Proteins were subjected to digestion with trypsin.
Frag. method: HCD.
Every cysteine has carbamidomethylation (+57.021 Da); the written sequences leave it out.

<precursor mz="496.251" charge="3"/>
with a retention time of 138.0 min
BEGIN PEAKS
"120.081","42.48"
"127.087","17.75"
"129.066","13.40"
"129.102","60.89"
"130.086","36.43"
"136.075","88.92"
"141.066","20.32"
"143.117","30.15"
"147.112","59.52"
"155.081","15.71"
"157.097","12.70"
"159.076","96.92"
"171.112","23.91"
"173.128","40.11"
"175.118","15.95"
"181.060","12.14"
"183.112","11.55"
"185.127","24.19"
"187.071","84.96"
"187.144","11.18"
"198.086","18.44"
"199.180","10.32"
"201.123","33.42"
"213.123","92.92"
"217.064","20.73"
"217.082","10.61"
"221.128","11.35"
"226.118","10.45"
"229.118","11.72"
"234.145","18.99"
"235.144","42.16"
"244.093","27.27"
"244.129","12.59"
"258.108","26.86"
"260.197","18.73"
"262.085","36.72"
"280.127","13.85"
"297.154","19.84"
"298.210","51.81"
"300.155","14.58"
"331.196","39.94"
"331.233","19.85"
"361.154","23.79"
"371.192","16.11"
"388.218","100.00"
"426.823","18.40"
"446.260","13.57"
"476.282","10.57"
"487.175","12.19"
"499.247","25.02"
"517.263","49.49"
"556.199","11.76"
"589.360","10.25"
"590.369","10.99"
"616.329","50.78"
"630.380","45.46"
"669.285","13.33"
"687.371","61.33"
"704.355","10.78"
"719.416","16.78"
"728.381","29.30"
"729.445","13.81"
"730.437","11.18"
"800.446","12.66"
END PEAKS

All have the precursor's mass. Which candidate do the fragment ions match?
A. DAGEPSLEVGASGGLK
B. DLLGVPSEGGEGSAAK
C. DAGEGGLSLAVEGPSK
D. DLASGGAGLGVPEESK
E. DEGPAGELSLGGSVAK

Answer: C (DAGEGGLSLAVEGPSK). Matching the b and y ions to the spectrum gives 4 for A, 2 for B, 11 for C, 4 for D and 1 for E.

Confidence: 0.99
Peak assignments:
m/z 129.102: y1-H2O
m/z 130.086: y1-NH3
m/z 147.112: y1
m/z 157.097: y3-H2O++
m/z 159.076: a2
m/z 187.071: b2
m/z 234.145: y2
m/z 244.093: b3
m/z 258.108: AGE internal
m/z 300.155: y6-NH3++
m/z 331.196: y3
m/z 371.192: y4-NH3
m/z 388.218: y4
m/z 487.175: b6
m/z 499.247: y5-H2O
m/z 517.263: y5
m/z 616.329: y6
m/z 669.285: b8-H2O
m/z 687.371: y7
m/z 800.446: y8